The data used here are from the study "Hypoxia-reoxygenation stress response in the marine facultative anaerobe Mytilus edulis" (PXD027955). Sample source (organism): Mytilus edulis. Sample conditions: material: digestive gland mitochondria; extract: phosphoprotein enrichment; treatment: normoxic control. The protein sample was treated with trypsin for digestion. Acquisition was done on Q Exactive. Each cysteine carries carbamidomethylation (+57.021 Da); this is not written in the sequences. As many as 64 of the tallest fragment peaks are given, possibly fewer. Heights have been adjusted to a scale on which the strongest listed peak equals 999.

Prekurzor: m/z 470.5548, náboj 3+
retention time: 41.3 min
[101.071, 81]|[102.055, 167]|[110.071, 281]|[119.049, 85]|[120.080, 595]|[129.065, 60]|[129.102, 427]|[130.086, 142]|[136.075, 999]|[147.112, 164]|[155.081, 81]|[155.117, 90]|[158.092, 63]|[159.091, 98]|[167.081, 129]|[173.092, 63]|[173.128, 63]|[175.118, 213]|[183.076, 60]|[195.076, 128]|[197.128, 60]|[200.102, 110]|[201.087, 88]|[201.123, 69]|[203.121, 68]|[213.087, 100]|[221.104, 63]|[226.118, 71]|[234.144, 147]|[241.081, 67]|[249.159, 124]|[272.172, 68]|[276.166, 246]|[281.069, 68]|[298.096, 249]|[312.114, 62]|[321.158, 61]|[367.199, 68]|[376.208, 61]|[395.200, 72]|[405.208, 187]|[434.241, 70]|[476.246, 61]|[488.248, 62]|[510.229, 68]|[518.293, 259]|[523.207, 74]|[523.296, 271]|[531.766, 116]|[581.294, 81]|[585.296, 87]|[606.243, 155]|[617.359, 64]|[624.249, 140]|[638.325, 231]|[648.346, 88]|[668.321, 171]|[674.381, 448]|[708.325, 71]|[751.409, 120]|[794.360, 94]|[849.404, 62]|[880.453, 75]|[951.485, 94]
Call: YIM[+15.9949]HSQDWVSK
Posterior probability: 0.90
Molecular formula: C63H92N16O19S
Precursor error: -1.4 ppm
Backbone bonds with an ion: 3 of 10
Taxon: Mytilus edulis
Measured neutral mass: 1408.643 Da
Order not shown by the fragments: Y1-H4, S5-V9
Fragment assignments:
[101.071, 81] (imm. Q)|[102.055, 167] (unassigned)|[110.071, 281] (imm. H)|[119.049, 85] (unassigned)|[120.080, 595] (unassigned)|[129.065, 60] (unassigned)|[129.102, 427] (y(1)-H2O)|[130.086, 142] (y(1)-NH3)|[136.075, 999] (imm. Y)|[147.112, 164] (y(1))|[155.081, 81] (unassigned)|[155.117, 90] (unassigned)|[158.092, 63] (unassigned)|[159.091, 98] (imm. W)|[167.081, 129] (unassigned)|[173.092, 63] (unassigned)|[173.128, 63] (unassigned)|[175.118, 213] (unassigned)|[183.076, 60] (unassigned)|[195.076, 128] (unassigned)|[197.128, 60] (unassigned)|[200.102, 110] (unassigned)|[201.087, 88] (unassigned)|[201.123, 69] (unassigned)|[203.121, 68] (unassigned)|[213.087, 100] (unassigned)|[221.104, 63] (unassigned)|[226.118, 71] (unassigned)|[234.144, 147] (y(2))|[241.081, 67] (unassigned)|[249.159, 124] (a(2))|[272.172, 68] (unassigned)|[276.166, 246] (unassigned)|[281.069, 68] (unassigned)|[298.096, 249] (unassigned)|[312.114, 62] (unassigned)|[321.158, 61] (unassigned)|[367.199, 68] (unassigned)|[376.208, 61] (unassigned)|[395.200, 72] (unassigned)|[405.208, 187] (unassigned)|[434.241, 70] (unassigned)|[476.246, 61] (unassigned)|[488.248, 62] (unassigned)|[510.229, 68] (unassigned)|[518.293, 259] (unassigned)|[523.207, 74] (unassigned)|[523.296, 271] (unassigned)|[531.766, 116] (unassigned)|[581.294, 81] (unassigned)|[585.296, 87] (unassigned)|[606.243, 155] (unassigned)|[617.359, 64] (unassigned)|[624.249, 140] (unassigned)|[638.325, 231] (unassigned)|[648.346, 88] (unassigned)|[668.321, 171] (unassigned)|[674.381, 448] (unassigned)|[708.325, 71] (unassigned)|[751.409, 120] (unassigned)|[794.360, 94] (unassigned)|[849.404, 62] (y(7))|[880.453, 75] (unassigned)|[951.485, 94] (unassigned)
Looks chimeric with: CHPQTIGVIETR [z=3] - y(1) 175.118, y(2) 276.166, b(2) 298.096, y(3) 405.208, y(4) 518.293, b(4) 523.207, y(5) 617.359, y(6) 674.381, b(7) 794.360